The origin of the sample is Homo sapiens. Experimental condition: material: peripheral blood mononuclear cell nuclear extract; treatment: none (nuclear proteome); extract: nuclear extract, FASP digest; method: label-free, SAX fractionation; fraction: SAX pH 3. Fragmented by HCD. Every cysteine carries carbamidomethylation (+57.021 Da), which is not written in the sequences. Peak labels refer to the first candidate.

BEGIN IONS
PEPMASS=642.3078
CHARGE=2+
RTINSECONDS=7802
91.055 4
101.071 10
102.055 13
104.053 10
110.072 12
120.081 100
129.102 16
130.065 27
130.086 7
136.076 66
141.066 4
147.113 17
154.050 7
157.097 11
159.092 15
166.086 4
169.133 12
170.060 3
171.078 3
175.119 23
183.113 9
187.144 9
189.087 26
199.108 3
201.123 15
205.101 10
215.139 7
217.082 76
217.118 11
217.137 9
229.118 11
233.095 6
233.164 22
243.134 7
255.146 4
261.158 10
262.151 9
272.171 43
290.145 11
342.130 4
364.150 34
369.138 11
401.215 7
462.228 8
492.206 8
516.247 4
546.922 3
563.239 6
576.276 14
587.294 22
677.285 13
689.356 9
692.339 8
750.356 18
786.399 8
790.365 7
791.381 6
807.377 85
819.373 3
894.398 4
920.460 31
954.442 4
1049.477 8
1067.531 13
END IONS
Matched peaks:
175.12: y1
272.17: y2
401.22: y3
587.29: y4
750.36: y5
807.38: y6
920.46: y7
1067.53: y8
217.08: b2
364.15: b3
255.15: y2-17
516.25: b5-18
189.09: a2
233.16: int FL-28
261.16: int FL
102.06: imm(E)
120.08: imm(F)
136.08: imm(Y)
159.09: imm(W)
Top candidate: SEFLGYWEPR (confidence 99%)
Modified residues: none | Calculated mass: 1282.5982 Da | Error: +2.2 ppm | Intensity explained: 61% | Backbone bonds with an ion: 8 of 9 | Order taken from the database: S1-E2